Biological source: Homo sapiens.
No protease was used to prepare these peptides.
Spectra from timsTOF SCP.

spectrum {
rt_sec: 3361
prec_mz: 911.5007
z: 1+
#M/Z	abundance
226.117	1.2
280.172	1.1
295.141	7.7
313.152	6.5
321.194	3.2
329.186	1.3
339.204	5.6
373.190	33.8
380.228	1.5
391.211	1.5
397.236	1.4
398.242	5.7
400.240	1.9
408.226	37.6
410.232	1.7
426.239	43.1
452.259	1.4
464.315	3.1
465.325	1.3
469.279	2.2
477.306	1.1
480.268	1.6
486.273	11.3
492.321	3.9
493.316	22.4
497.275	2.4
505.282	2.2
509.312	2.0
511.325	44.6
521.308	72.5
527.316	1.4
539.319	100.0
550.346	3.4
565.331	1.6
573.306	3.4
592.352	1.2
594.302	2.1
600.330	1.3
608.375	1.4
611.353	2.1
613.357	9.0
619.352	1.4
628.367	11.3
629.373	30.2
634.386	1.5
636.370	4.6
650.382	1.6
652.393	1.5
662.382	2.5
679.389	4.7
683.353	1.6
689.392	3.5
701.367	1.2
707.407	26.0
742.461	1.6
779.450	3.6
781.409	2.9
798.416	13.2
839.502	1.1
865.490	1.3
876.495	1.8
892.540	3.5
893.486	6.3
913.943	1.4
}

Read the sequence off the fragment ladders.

At charge 1+, a precursor m/z of 911.5007 gives a neutral mass of 910.493 Da.

y series, C-terminal residue first, counted from water plus a proton (19.018):
y 373.190: +354.172 = an unassigned stretch
y 486.273: +113.083 = L/I
y 573.306: +87.033 = S
y 701.367: +128.061 = Q
y 798.416: +97.049 = P
From the final y ion to the whole peptide (MH+): 113.08 = L/I

b ladder (N-terminus first), start = proton (1.007):
b 339.204: +338.197 = an unassigned stretch
b 426.239: +87.035 = S
b 539.319: +113.080 = L/I
b 636.370: +97.051 = P
b 707.407: +71.037 = A
From: last b ion; to: whole peptide (MH+ - H2O); difference: 186.08 = W

The match is LPQSLPAW (calculated mass 910.491 Da). Note that the steps do not separate L from I.

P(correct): 0.99
Fragment ions: internal PQ (226.117), internal PQS-H2O (295.141), internal PQS (313.152), internal QSL (329.186), b3 (339.204), y3 (373.190), a4 (398.242), b4-H2O (408.226), b4 (426.239), y4 (486.273), a5 (511.325), b5-H2O (521.308), b5 (539.319), y5 (573.306), a6 (608.375), b6-NH3 (619.352), b6 (636.370), y6-H2O (683.353), b7-H2O (689.392), y6 (701.367), b7 (707.407), y7-NH3 (781.409), y7 (798.416), prec-H2O (893.486)